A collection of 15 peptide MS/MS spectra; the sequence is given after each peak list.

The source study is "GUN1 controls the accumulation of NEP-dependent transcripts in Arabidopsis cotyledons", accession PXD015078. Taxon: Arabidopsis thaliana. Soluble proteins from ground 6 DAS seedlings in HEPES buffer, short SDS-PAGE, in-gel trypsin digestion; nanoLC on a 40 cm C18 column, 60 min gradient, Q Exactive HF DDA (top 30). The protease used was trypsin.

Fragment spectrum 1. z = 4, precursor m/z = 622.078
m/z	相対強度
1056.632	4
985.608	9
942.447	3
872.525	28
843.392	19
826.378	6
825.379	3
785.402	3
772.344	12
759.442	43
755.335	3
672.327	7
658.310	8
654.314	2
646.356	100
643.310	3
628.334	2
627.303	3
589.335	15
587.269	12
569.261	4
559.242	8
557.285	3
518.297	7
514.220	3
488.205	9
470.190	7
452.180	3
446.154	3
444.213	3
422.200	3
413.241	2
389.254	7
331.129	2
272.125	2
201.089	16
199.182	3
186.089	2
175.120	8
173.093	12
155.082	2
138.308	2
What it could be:
1. AEATDVANAVLDGSDAILLGAETLR 99%
Chemical formula: C105H177N29O40; Calculated mass: 2484.2708 Da; Bonds covered: 17 of 24; Measured neutral mass: 2484.283 Da
Labelled peaks: {"646.36": "y6", "759.44": "y7", "872.53": "y8", "843.39": "b9", "201.09": "b2", "589.34": "y5", "173.09": "a2", "772.34": "b8", "587.27": "b6", "985.61": "y9", "488.21": "b5", "175.12": "y1", "658.31": "b7", "518.30": "y4", "389.25": "y3", "470.19": "b5-H2O", "569.26": "b6-H2O", "1056.63": "y10", "825.38": "b9-H2O", "942.45": "b10", "755.34": "b8-NH3", "331.13": "internal GSDA", "186.09": "internal AN", "272.13": "b3", "413.24": "internal DAIL"}

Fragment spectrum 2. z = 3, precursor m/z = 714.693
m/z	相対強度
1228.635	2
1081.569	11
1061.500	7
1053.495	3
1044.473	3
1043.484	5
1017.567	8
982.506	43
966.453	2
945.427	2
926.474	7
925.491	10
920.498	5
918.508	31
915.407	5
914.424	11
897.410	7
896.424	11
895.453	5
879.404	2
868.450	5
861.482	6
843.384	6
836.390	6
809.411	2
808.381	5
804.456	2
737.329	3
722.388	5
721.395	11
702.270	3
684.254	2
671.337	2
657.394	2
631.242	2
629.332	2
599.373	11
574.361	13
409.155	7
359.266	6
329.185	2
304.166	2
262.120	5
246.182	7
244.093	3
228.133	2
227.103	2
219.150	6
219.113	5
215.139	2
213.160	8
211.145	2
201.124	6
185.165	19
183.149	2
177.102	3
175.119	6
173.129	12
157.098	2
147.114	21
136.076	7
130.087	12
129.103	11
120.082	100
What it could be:
1. LVDTNGAGDAFVGGFM(ox)SQLVK 99%
Chemical formula: C94H148N24O31S; Calculated mass: 2141.0463 Da; Bonds covered: 13 of 20; Measured neutral mass: 2141.057 Da
Labelled peaks: {"120.08": "imm F", "982.51": "y9", "918.51": "y9-CH4SO", "147.11": "y1", "185.17": "a2", "574.36": "y5", "130.09": "y1-NH3", "896.42": "b10-H2O", "1081.57": "y10", "914.42": "b10", "721.40": "y6", "129.10": "y1-H2O", "925.49": "y8", "213.16": "b2", "409.16": "internal GGFM(ox)", "897.41": "b10-NH3", "246.18": "y2", "1061.50": "b11", "359.27": "y3", "861.48": "y8-CH4SO", "843.38": "b9", "219.11": "internal AF", "1043.48": "b11-H2O", "262.12": "internal GGF", "868.45": "y7", "1044.47": "b11-NH3", "244.09": "internal AGD", "657.39": "y6-CH4SO", "671.34": "b7", "1228.64": "y11", "157.10": "internal VG", "304.17": "internal FVG", "329.19": "internal SQL"}

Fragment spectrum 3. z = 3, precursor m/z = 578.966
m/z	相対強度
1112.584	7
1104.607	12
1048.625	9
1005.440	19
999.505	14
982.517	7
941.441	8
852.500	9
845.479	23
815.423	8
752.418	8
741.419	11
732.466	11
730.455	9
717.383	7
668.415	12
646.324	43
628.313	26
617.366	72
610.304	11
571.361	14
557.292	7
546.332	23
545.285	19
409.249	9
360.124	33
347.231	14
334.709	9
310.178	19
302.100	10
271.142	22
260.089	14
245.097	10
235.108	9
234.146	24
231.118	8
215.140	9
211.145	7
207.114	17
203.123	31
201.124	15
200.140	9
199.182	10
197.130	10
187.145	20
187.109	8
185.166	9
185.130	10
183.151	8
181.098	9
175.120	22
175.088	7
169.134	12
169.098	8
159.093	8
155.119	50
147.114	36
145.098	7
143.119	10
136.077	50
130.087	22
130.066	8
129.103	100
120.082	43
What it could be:
1. KWETTPM(ox)DIAAQISK 99%
Chemical formula: C76H123N19O25S; Calculated mass: 1733.8658 Da; Bonds covered: 8 of 14; Measured neutral mass: 1733.876 Da
Labelled peaks: {"129.10": "y1-H2O", "617.37": "y6", "646.32": "b5", "147.11": "y1", "360.12": "internal PM(ox)D", "628.31": "b5-H2O", "234.15": "y2", "845.48": "y8", "546.33": "y5", "271.14": "internal AAQ", "130.09": "y1-NH3", "1005.44": "b8", "545.29": "y10^2", "347.23": "y3", "730.46": "y7", "159.09": "imm W", "941.44": "b8-CH4SO"}

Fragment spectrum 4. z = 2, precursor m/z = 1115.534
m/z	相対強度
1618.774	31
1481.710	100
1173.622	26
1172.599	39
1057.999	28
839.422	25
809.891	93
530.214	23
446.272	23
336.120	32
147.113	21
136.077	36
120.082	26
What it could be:
1. DGYYIHGQC(cam)AIIMFDVTAR 90%
Chemical formula: C99H148N26O29S2; Calculated mass: 2229.0347 Da; Bonds covered: 6 of 18; Measured neutral mass: 2229.053 Da
Labelled peaks: {"1481.71": "y13", "809.89": "y14^2", "136.08": "imm Y", "336.12": "b3", "1618.77": "y14", "1058.00": "y18^2", "120.08": "imm F", "839.42": "y7", "446.27": "y4"}

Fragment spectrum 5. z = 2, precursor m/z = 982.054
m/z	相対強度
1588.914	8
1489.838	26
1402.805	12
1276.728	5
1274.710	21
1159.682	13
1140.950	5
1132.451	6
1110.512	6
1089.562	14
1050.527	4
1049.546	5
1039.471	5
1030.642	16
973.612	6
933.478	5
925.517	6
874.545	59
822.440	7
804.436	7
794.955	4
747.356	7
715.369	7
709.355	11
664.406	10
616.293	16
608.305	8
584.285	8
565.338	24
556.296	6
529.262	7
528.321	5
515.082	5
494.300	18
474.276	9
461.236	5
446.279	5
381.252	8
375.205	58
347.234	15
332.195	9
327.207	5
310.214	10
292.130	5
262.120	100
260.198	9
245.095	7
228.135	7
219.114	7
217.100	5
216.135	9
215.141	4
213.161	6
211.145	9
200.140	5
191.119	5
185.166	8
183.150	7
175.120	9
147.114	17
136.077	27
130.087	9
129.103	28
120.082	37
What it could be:
1. FNIVSKDEGVPLVAFSLK 99%
Chemical formula: C92H147N21O26; Calculated mass: 1962.0826 Da; Bonds covered: 15 of 17; Measured neutral mass: 1962.093 Da
Labelled peaks: {"262.12": "b2", "874.55": "y8", "375.21": "b3", "120.08": "imm F", "129.10": "y1-H2O", "1489.84": "y14", "565.34": "y5", "1274.71": "y12", "494.30": "y4", "147.11": "y1", "1030.64": "y10", "347.23": "y3", "1089.56": "b10", "1159.68": "y11", "1402.81": "y13", "664.41": "y6", "310.21": "internal VPL", "474.28": "b4", "260.20": "y2", "216.14": "internal SK", "130.09": "y1-NH3", "211.15": "internal PL", "185.17": "internal IV-CO", "381.25": "internal PLVA", "1588.91": "y15", "245.10": "b2-NH3", "228.14": "internal NI", "219.11": "internal AF", "804.44": "b7", "183.15": "internal PL-CO", "973.61": "y9", "213.16": "internal IV", "200.14": "internal NI-CO", "933.48": "b8", "327.21": "internal NIV", "446.28": "a4", "528.32": "internal PLVAF", "191.12": "internal AF-CO", "794.96": "y15^2"}

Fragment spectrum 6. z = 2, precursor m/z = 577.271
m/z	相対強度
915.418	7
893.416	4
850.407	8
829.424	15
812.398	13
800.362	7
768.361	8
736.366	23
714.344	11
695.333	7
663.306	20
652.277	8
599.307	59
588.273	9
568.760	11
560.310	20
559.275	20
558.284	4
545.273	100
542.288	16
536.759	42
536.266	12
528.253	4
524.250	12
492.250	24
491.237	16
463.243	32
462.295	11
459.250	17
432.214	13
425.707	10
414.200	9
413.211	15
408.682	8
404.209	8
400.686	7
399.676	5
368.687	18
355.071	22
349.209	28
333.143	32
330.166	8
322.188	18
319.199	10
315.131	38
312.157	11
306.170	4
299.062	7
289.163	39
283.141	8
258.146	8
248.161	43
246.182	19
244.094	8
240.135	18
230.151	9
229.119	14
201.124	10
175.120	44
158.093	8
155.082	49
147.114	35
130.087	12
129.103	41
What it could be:
1. (pyro)-QKNHGM(ox)HFR 90%
Chemical formula: C49H72N18O13S; Calculated mass: 1152.5247 Da; Bonds covered: 6 of 8; Source protein: Ribulose bisphosphate carboxylase large chain (rbcL, O03042); Measured neutral mass: 1152.527 Da
Labelled peaks: {"545.27": "prec-CH4SO^2", "599.31": "y5-CH4SO", "175.12": "y1", "463.24": "a4", "736.37": "y6-CH4SO", "663.31": "y5", "322.19": "y2", "240.14": "b2", "368.69": "y6-CH4SO^2", "459.25": "y3", "542.29": "y4-CH4SO", "491.24": "b4", "568.76": "prec-NH3^2", "588.27": "y4-H2O", "850.41": "y7-CH4SO", "768.36": "b7-CH4SO", "158.09": "y1-NH3", "800.36": "y6", "400.69": "y6^2"}

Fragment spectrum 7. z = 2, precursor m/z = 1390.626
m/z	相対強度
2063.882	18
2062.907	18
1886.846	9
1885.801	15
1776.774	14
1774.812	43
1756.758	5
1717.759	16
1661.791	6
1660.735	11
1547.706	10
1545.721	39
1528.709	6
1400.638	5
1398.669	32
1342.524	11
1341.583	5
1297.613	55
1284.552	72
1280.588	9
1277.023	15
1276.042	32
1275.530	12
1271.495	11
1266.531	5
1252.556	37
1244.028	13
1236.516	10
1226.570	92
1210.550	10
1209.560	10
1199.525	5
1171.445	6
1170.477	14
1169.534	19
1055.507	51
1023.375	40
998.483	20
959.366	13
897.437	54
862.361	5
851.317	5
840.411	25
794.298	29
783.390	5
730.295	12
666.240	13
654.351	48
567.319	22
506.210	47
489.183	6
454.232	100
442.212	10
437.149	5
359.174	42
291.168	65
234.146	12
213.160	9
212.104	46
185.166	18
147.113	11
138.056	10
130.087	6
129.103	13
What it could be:
1. VIPNFM(ox)C(cam)QGGDFTAGNGTGGESIYGSK 99%
Chemical formula: C118H178N32O42S2; Calculated mass: 2779.2218 Da; Bonds covered: 21 of 26; Source protein: Peptidyl-prolyl cis-trans isomerase CYP18-3 (CYP18-3, P34790); Measured neutral mass: 2779.237 Da
Labelled peaks: {"454.23": "y4", "1226.57": "y13", "1284.55": "y25^2", "291.17": "y3", "1297.61": "y14", "897.44": "y9", "1055.51": "y11", "654.35": "y6", "506.21": "internal PNFM(ox)", "212.10": "internal PN", "1774.81": "y19", "359.17": "internal PNF", "1545.72": "y16", "1252.56": "y25-CH4SO^2", "1398.67": "y15", "1276.04": "y25-NH3^2", "794.30": "internal PNFM(ox)C(cam)Q", "840.41": "y8", "567.32": "y5", "998.48": "y10", "1169.53": "y12", "185.17": "a2", "2062.91": "y21", "1717.76": "y18", "1885.80": "y20-NH3", "1170.48": "y23-NH3^2", "666.24": "internal PNFM(ox)C(cam)", "129.10": "y1-H2O", "1275.53": "y25-H2O^2", "234.15": "y2", "147.11": "y1", "1660.74": "y17", "1209.56": "y13-NH3", "1547.71": "b15-CH4SO", "213.16": "b2", "1280.59": "y14-NH3", "130.09": "y1-NH3", "1528.71": "y16-NH3", "1756.76": "y19-H2O", "783.39": "y7"}

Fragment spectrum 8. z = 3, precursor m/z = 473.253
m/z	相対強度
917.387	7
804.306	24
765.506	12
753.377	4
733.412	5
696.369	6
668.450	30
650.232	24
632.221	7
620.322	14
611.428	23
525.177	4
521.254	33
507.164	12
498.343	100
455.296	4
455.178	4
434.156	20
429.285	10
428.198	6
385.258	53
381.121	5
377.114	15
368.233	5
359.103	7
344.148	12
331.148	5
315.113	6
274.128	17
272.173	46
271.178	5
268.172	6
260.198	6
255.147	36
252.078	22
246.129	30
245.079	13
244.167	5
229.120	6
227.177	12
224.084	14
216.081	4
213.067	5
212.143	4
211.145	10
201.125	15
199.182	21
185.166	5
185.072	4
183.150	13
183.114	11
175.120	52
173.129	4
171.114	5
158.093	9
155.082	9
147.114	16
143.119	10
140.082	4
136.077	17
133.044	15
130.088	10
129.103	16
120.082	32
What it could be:
1. EVDEVLLVGGMTR 99%
Chemical formula: C60H104N16O21S; Calculated mass: 1416.7283 Da; Bonds covered: 6 of 12; Measured neutral mass: 1416.737 Da
Labelled peaks: {"175.12": "y1", "521.25": "y5", "201.13": "a2", "620.32": "y6", "344.15": "b3", "158.09": "y1-NH3", "229.12": "b2", "733.41": "y7", "455.18": "b4-H2O"}

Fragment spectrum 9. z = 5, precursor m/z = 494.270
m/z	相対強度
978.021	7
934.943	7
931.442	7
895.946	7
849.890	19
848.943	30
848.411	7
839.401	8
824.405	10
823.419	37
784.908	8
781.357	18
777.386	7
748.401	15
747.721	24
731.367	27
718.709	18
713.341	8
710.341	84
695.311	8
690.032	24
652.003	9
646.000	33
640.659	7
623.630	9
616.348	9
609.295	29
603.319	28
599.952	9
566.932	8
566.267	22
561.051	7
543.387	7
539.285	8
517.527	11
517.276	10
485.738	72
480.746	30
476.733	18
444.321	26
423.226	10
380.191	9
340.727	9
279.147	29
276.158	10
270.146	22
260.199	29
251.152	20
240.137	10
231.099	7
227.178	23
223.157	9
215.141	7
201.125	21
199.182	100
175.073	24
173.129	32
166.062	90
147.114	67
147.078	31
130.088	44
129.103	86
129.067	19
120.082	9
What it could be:
1. IISSIEQKEESKGNEDHVAIIK 90%
Chemical formula: C106H179N29O38; Calculated mass: 2466.2966 Da; Bonds covered: 10 of 21; Measured neutral mass: 2466.314 Da
Labelled peaks: {"199.18": "a2", "129.10": "y1-H2O", "147.11": "y1", "130.09": "y1-NH3", "848.94": "y15^2", "260.20": "y2", "444.32": "y4", "747.72": "y20^3", "227.18": "b2", "718.71": "y19^3", "340.73": "y6^2", "652.00": "y17^3", "539.29": "y10-H2O^2", "784.91": "y14^2", "543.39": "y5"}

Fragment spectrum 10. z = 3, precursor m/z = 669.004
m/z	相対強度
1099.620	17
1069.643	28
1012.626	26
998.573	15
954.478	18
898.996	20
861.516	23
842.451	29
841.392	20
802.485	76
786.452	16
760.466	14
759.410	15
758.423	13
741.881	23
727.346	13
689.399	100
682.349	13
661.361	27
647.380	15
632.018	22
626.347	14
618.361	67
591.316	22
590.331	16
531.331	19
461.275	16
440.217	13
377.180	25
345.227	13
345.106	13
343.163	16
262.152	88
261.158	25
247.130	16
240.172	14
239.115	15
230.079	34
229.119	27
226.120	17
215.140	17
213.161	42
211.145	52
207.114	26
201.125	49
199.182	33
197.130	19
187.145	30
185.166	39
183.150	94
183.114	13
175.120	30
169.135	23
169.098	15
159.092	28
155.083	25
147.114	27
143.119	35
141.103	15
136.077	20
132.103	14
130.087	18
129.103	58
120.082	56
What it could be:
1. NDMGC(cam)GSTIGPILASSVGIR 90%
Chemical formula: C82H141N25O29S2; Calculated mass: 2003.9768 Da; Bonds covered: 9 of 19; Measured neutral mass: 2003.990 Da
Labelled peaks: {"689.40": "y7", "802.49": "y8", "618.36": "y6", "230.08": "b2", "175.12": "y1", "1069.64": "y11", "1012.63": "y10", "531.33": "y5", "345.23": "y3"}

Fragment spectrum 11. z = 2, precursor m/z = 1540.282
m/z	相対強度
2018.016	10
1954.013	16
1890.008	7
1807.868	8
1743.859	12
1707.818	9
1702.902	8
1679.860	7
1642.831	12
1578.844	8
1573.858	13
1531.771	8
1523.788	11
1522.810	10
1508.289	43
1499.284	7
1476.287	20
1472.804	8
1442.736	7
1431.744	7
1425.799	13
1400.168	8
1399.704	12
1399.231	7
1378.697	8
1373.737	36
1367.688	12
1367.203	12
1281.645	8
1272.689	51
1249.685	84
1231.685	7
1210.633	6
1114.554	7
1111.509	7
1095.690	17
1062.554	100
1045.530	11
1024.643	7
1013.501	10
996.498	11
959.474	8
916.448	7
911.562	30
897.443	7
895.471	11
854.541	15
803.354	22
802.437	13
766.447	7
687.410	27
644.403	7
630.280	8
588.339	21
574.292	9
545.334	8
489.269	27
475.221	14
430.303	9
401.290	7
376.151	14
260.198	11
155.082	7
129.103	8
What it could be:
1. GPKPGFM(ox)VEGM(ox)TLETVTPIPYDVVNDLK 90%
Chemical formula: C138H219N31O44S2; Calculated mass: 3078.5294 Da; Bonds covered: 13 of 27; Measured neutral mass: 3078.549 Da
Labelled peaks: {"1062.55": "y9", "1272.69": "y11", "1508.29": "prec-CH4SO^2", "1373.74": "y12", "489.27": "y4", "687.41": "y6", "588.34": "y5", "1954.01": "b19-CH4SO", "475.22": "internal PYDV", "376.15": "internal PYD", "1573.86": "y14", "802.44": "y7", "1642.83": "b16-CH4SO", "260.20": "y2", "895.47": "b9-CH4SO", "1045.53": "y9-NH3", "2018.02": "b19", "574.29": "internal PYDVV", "959.47": "b9", "1531.77": "prec-NH3^2", "129.10": "y1-H2O", "1702.90": "y15", "1807.87": "b17", "1472.80": "y13", "155.08": "b2"}

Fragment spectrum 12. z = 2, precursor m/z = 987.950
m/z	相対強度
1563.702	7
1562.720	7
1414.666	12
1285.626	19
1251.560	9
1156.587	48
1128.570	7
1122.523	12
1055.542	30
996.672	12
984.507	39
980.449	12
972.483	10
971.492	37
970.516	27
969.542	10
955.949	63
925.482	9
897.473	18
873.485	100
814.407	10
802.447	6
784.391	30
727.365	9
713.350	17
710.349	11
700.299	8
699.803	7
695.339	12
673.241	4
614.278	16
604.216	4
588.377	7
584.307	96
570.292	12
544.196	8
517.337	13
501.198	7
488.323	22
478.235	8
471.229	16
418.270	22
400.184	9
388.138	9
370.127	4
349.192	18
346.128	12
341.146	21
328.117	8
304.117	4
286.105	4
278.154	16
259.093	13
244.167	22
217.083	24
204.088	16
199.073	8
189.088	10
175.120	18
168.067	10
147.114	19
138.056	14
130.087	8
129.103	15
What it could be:
1. LSEQTERYDEM(ox)VEAMK 90%
Chemical formula: C81H131N21O32S2; Calculated mass: 1973.8710 Da; Bonds covered: 7 of 15; Measured neutral mass: 1973.885 Da
Labelled peaks: {"955.95": "prec-CH4SO^2", "147.11": "y1", "349.19": "y3", "278.15": "y2", "129.10": "y1-H2O", "1122.52": "b9", "1251.56": "b10", "130.09": "y1-NH3", "478.24": "y4", "700.30": "y11-NH3^2", "699.80": "b11^2"}

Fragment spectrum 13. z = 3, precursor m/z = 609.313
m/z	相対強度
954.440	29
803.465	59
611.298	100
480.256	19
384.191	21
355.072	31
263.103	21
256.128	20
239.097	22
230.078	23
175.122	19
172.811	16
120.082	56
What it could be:
1. DNGVLLIFDEVMTGFR 90%
Chemical formula: C82H128N20O25S; Calculated mass: 1824.9080 Da; Bonds covered: 5 of 15; Measured neutral mass: 1824.917 Da
Labelled peaks: {"611.30": "y5", "120.08": "imm F", "954.44": "y8", "230.08": "b2", "263.10": "internal FD", "175.12": "y1", "480.26": "y4"}

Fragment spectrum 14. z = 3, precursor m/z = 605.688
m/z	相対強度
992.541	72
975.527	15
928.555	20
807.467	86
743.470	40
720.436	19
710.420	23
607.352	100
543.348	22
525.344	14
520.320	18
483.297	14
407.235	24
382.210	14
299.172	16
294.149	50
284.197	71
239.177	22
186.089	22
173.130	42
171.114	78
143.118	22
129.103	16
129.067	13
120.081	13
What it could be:
1. VAILGAAGGIGQSLSLLM(ox)K 99%
Chemical formula: C80H143N21O24S; Calculated mass: 1814.0336 Da; Bonds covered: 11 of 18; Measured neutral mass: 1814.042 Da
Labelled peaks: {"607.35": "y5", "807.47": "y7", "171.11": "b2", "992.54": "y9", "284.20": "b3", "294.15": "y2", "743.47": "y7-CH4SO", "407.24": "y3", "710.42": "b9", "143.12": "a2", "186.09": "internal GQ", "928.56": "y9-CH4SO", "720.44": "y6", "520.32": "y4", "299.17": "internal IGQ", "129.10": "y1-H2O", "975.53": "y9-NH3", "525.34": "b6", "129.07": "internal GA"}

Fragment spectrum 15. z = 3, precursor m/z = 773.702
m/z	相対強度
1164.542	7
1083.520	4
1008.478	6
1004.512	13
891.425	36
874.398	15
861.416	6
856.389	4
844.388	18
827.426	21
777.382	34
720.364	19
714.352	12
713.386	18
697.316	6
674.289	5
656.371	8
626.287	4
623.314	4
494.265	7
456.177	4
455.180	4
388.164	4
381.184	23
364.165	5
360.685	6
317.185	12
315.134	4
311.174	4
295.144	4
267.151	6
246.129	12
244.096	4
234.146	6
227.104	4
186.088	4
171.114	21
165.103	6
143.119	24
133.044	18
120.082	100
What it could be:
1. AVANETGAFFFC(cam)INGPEIM(ox)SK 99%
Chemical formula: C103H155N25O32S2; Calculated mass: 2318.0711 Da; Bonds covered: 13 of 20; Measured neutral mass: 2318.084 Da
Labelled peaks: {"120.08": "imm F", "891.43": "y8", "777.38": "y7", "143.12": "a2", "381.18": "y3", "827.43": "y8-CH4SO", "171.11": "b2", "720.36": "y6", "713.39": "y7-CH4SO", "133.04": "imm C(cam)", "844.39": "b9-NH3", "874.40": "y8-NH3", "1004.51": "y9", "317.19": "y3-CH4SO", "714.35": "b8", "1164.54": "y10", "494.27": "y4", "1008.48": "b10", "697.32": "b8-NH3", "861.42": "b9", "360.69": "y6^2", "267.15": "internal FF-CO", "234.15": "y2", "623.31": "y5", "186.09": "internal AN", "626.29": "b7-NH3", "227.10": "internal PE", "244.10": "internal NE", "315.13": "internal ANE", "455.18": "internal FFC(cam)", "388.16": "internal C(cam)IN", "295.14": "internal FF"}